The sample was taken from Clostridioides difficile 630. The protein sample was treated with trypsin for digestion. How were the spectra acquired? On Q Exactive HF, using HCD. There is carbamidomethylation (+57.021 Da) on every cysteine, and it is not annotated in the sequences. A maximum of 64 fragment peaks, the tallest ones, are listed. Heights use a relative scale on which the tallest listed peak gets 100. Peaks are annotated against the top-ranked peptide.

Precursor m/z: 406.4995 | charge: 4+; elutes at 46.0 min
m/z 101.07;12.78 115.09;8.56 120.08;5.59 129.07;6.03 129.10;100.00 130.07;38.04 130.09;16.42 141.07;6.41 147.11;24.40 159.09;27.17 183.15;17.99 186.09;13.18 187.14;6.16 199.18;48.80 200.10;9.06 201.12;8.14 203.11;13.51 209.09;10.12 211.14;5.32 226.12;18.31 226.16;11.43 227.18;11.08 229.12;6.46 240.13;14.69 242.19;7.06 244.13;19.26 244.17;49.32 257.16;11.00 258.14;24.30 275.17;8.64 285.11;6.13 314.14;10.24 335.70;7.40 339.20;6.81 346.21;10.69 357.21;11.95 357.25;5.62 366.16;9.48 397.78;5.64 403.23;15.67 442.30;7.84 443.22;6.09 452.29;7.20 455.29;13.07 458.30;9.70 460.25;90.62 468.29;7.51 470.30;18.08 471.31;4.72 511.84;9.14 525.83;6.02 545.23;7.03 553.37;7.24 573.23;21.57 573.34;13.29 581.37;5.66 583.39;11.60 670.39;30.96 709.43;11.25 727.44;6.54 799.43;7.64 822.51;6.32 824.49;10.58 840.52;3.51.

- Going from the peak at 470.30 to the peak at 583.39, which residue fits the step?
  They sit 113.09 apart, and that matches leucine or isoleucine (L/I) (residue mass 113.08).

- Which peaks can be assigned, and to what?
  147.11: y1
275.17: y2
346.21: y3
403.23: y4
460.25: y5
573.34: y6
670.39: y7
335.70: y7^2
799.43: y8
227.18: b2
470.30: b4
583.39: b5
525.83: b9^2
129.10: y1-H2O
130.09: y1-NH3
257.16: y2-H2O
258.14: y2-NH3
443.22: y5-NH3
452.29: b4-H2O
199.18: a2
442.30: a4
186.09: GGA internal
314.14: GGAQ internal
101.07: imm(Q)

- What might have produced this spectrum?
  IIDKIIKEPLGGAQK (very strong, 99%)

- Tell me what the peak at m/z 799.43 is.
  The ion y8 gives the peak at m/z 799.43; it corresponds to the last 8 residues (EPLGGAQK), charge 1+.

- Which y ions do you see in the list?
  y1, y2, y3, y4, y5, y6, y7 and y8.

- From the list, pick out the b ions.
  b2, b4, b5 and b9.

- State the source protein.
  Acetyl-coenzyme A carboxylase carboxyl transferase subunit alpha (accA, Q187P7), residues 257 to 271.